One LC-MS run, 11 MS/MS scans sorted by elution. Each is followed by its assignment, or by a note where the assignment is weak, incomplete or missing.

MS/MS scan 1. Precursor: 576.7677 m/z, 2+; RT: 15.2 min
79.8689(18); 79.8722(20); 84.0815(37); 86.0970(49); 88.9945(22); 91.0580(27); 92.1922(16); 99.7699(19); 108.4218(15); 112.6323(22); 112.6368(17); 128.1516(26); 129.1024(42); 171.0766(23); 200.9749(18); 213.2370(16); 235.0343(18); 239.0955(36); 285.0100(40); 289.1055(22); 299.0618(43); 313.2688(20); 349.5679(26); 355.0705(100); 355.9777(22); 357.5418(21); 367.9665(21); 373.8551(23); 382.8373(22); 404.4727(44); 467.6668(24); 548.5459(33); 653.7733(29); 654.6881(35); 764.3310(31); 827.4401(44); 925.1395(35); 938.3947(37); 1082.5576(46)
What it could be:
#1 LTSSSSHYDR [60%]
Peak annotations: 86.0970 [imm(L/I)] | 938.3947 [y8] | 764.3310 [y6]

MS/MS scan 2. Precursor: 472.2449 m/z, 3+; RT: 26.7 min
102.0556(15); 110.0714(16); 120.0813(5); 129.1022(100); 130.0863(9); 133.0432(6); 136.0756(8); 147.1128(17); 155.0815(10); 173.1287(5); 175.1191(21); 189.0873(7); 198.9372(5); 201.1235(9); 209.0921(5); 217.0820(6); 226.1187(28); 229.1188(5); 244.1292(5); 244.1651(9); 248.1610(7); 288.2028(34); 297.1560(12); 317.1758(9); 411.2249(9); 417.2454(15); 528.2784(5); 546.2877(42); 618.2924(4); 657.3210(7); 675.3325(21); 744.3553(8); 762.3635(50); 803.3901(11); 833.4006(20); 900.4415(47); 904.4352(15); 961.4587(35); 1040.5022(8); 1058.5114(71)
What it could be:
#1 IDKPGAASEEELR [99%]
Peak annotations: 1058.5114 [y10] | 762.3635 [y6] | 546.2877 [y4] | 961.4587 [y9] | 288.2028 [y2] | 226.1187 [int PGA] | 175.1191 [y1] | 675.3325 [y5] | 833.4006 [y7] | 102.0556 [imm(E)] | 417.2454 [y3] | 904.4352 [y8] | 297.1560 [int PGAA] | 155.0815 [int PG] | 201.1235 [a2] | 744.3553 [y6-H2O] | 1040.5022 [y10-H2O] | 189.0873 [int SE-CO] | 657.3210 [y5-H2O] | 217.0820 [int SE] | 528.2784 [y4-H2O] | 244.1292 [int DK] | 229.1188 [b2]

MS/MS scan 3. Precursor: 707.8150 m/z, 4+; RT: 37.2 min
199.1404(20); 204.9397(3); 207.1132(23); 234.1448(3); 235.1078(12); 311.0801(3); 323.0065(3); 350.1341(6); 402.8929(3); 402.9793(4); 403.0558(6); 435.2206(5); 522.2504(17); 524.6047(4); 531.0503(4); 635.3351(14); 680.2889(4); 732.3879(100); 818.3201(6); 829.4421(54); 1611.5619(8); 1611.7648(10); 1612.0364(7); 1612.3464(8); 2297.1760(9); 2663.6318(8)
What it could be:
#1 SFDSDKSHTEHDFSSEYPPLSSNSK [90%]
Peak annotations: 732.3879 [y7] | 829.4421 [y8] | 207.1132 [a2] | 522.2504 [y5] | 635.3351 [y6] | 235.1078 [b2] | 350.1341 [b3] | 435.2206 [y4] | 680.2889 [b6] | 234.1448 [y2]

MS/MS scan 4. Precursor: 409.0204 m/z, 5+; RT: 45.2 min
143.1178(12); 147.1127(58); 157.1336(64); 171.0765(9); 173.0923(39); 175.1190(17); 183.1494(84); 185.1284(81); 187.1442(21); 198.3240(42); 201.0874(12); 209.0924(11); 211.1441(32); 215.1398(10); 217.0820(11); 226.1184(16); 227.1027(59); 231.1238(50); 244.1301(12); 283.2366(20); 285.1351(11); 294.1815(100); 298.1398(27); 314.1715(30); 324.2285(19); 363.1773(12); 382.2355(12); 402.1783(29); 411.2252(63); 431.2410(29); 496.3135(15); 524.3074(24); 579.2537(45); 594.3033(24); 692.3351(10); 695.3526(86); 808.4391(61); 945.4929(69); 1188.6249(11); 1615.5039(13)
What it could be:
#1 IAEPLLTDDKHLTYHFK [99%]
Peak annotations: 294.1815 [y2] | 695.3526 [y5] | 183.1494 [int PL-CO] | 185.1284 [b2] | 945.4929 [y7] | 157.1336 [a2] | 411.2252 [b4] | 808.4391 [y6] | 227.1027 [int EP] | 147.1127 [y1] | 173.0923 [int AE-CO] | 211.1441 [int PL] | 314.1715 [b3] | 431.2410 [y3] | 402.1783 [int TYH] | 298.1398 [int AEP] | 524.3074 [b5] | 594.3033 [y4] | 187.1442 [int LT-CO] | 324.2285 [int PLL] | 496.3135 [a5] | 244.1301 [int DK] | 201.0874 [int AE] | 1188.6249 [y9] | 209.0924 [int EP-H2O] | 217.0820 [int TD] | 285.1351 [int HF] | 215.1398 [int LT]

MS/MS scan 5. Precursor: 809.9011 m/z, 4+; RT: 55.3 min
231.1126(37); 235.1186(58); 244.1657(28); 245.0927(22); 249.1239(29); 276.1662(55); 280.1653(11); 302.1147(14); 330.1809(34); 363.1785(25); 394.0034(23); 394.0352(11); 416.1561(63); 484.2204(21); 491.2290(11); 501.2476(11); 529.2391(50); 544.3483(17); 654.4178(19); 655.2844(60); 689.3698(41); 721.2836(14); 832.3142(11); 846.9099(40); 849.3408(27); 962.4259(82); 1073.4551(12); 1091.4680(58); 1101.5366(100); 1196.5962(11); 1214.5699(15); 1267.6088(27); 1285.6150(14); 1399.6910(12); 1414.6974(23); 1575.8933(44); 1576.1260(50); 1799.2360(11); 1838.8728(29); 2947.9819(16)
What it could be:
#1 FTVVPHQYEPSLFNYNSPNVVDRQETR [90%]
Peak annotations: 1101.5366 [b9] | 655.2844 [int PHQYE] | 276.1662 [y2] | 529.2391 [int DRQE] | 689.3698 [y5] | 231.1126 [b2-H2O] | 330.1809 [b3-H2O] | 249.1239 [b2] | 1838.8728 [y15] | 1267.6088 [b11-H2O] | 363.1785 [int PHQ] | 1414.6974 [y12] | 1214.5699 [y20++] | 1285.6150 [b11] | 1196.5962 [y10-NH3]

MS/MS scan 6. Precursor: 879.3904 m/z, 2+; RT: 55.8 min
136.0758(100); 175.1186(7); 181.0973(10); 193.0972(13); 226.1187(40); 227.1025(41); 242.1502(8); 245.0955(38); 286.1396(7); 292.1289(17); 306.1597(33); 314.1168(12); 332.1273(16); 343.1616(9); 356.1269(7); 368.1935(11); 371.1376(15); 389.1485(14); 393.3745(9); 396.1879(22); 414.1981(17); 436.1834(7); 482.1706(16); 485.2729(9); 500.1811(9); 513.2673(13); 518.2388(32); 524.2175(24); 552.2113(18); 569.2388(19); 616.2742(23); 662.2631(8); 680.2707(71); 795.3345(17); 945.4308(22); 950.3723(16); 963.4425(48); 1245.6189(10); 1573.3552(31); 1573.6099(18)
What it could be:
#1 AGLGDVYSAEPM(+15.99)SGYQP [90%]
Peak annotations: 136.0758 [imm(Y)] | 680.2707 [y6-H2O] | 963.4425 [b10] | 227.1025 [y2-NH3] | 226.1187 [y2-H2O] | 245.0955 [int PM(+15.99)] | 396.1879 [b5-H2O] | 945.4308 [b10-H2O] | 552.2113 [int PM(+15.99)SGY] | 795.3345 [y7] | 292.1289 [int YQ] | 414.1981 [b5] | 332.1273 [int PM(+15.99)S] | 389.1485 [int PM(+15.99)SG] | 513.2673 [b6] | 314.1168 [int PM(+15.99)S-H2O] | 485.2729 [a6] | 343.1616 [int GLGD] | 242.1502 [b3] | 286.1396 [int LGD] | 436.1834 [int SGYQ]

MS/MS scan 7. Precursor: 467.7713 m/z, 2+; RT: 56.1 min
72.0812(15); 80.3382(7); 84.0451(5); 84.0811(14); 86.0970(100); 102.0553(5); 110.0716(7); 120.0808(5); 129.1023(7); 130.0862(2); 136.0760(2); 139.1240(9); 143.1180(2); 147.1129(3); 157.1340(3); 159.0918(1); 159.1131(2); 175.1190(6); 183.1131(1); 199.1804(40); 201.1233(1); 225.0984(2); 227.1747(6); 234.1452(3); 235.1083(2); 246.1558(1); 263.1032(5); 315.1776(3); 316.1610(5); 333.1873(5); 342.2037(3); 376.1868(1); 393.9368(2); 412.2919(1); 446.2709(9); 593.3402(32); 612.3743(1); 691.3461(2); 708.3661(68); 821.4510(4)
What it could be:
#1 LIDFLSAR [99%]
Peak annotations: 86.0970 [imm(L/I)] | 708.3661 [y6] | 199.1804 [a2] | 593.3402 [y5] | 446.2709 [y4] | 175.1190 [y1] | 227.1747 [b2] | 120.0808 [imm(F)] | 333.1873 [y3] | 263.1032 [int DF] | 316.1610 [y3-NH3] | 821.4510 [y7] | 342.2037 [b3] | 315.1776 [y3-H2O] | 235.1083 [int DF-CO] | 691.3461 [y6-NH3] | 201.1233 [int LS] | 376.1868 [int IDF] | 183.1131 [int LS-H2O] | 246.1558 [y2]

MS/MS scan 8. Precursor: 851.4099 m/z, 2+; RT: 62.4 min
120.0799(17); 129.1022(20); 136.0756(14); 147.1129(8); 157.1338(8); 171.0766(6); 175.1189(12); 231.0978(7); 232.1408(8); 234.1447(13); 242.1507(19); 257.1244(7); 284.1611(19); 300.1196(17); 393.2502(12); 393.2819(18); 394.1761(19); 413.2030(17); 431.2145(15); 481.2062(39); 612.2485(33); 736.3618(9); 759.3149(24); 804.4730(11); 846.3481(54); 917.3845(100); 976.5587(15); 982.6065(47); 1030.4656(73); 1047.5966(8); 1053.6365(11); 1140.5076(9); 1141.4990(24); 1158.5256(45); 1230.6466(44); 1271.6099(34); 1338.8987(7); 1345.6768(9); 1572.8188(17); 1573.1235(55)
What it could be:
#1 ISTELQLASFMSC(+57.02)SK [99%]
Peak annotations: 917.3845 [y8] | 1030.4656 [y9] | 846.3481 [y7] | 1158.5256 [y10] | 481.2062 [y4] | 1271.6099 [y11] | 612.2485 [y5] | 1141.4990 [y10-NH3] | 759.3149 [y6] | 129.1022 [y1-H2O] | 242.1507 [int LQ] | 284.1611 [b3-H2O] | 394.1761 [y3] | 413.2030 [b4-H2O] | 120.0799 [imm(F)] | 431.2145 [b4] | 234.1447 [y2] | 1140.5076 [y10-H2O] | 147.1129 [y1] | 231.0978 [int TE]

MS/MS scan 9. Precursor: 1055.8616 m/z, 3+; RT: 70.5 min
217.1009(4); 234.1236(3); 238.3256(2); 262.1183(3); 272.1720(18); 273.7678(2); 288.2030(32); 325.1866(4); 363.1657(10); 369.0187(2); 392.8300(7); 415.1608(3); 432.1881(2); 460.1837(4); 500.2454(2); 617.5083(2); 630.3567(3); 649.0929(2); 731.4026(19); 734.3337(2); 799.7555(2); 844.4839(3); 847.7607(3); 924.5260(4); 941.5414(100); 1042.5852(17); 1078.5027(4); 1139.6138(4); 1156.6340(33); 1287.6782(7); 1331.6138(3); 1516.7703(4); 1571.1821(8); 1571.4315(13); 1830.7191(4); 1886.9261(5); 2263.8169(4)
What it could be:
#1 TNFNPNLNSYLKDEDLMNTPITLNDLR [90%]
Peak annotations: 941.5414 [y8] | 1156.6340 [y10] | 288.2030 [y2] | 731.4026 [y6] | 1042.5852 [y9] | 363.1657 [b3] | 1287.6782 [y11] | 460.1837 [b4-NH3] | 924.5260 [y8-NH3] | 1139.6138 [y10-NH3] | 325.1866 [int PNL] | 630.3567 [y5] | 262.1183 [int NF] | 844.4839 [y7] | 234.1236 [int NF-CO] | 500.2454 [y4-NH3]

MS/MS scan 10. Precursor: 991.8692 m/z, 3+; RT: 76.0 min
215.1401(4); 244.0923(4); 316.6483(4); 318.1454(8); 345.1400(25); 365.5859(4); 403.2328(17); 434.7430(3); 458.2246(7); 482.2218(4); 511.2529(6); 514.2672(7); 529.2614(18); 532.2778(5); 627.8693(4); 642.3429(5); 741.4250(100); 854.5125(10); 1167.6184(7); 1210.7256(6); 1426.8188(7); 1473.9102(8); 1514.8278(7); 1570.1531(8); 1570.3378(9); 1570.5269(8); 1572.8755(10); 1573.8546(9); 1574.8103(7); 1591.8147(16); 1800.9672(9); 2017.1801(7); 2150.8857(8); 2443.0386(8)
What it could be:
#1 TDQIAIPYGITIDFDTLNKLPPSATLR [90%]
Peak annotations: 741.4250 [y7] | 345.1400 [b3] | 529.2614 [b5] | 1572.8755 [y14] | 854.5125 [y8] | 318.1454 [int PYG] | 458.2246 [b4] | 511.2529 [b5-H2O] | 642.3429 [b6] | 532.2778 [int PYGIT] | 215.1401 [int IT] | 244.0923 [int DQ]

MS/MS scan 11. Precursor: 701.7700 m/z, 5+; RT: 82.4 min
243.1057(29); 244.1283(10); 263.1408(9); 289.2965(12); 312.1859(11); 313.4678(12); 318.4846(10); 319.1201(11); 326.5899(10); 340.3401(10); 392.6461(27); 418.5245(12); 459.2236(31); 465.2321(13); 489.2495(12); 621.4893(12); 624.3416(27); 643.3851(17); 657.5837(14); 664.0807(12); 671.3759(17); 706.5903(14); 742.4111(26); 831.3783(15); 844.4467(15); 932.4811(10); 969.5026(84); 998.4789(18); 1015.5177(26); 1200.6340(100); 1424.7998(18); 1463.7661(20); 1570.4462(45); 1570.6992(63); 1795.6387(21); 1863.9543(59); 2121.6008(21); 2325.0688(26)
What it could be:
#1 LPFVDVATGSLGQGVSIAAGMAYVGKYIDKASYR [60%]
Peak annotations: 1200.6340 [y10] | 969.5026 [b10-H2O] | 1863.9543 [y17] | 459.2236 [int PFVD] | 243.1057 [int GQG] | 624.3416 [y5] | 1015.5177 [y8] | 742.4111 [b7] | 998.4789 [y8-NH3] | 671.3759 [b6] | 932.4811 [y17++] | 244.1283 [int DK] | 263.1408 [int YV]

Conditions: Sample origin: Schistosoma mansoni. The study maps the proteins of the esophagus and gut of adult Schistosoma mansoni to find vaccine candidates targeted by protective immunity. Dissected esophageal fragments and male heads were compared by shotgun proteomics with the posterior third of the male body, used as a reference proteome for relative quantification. Sample conditions: material: esophageal fragment; time: adult, 45 days after mouse infection. The proteins had been digested by trypsin.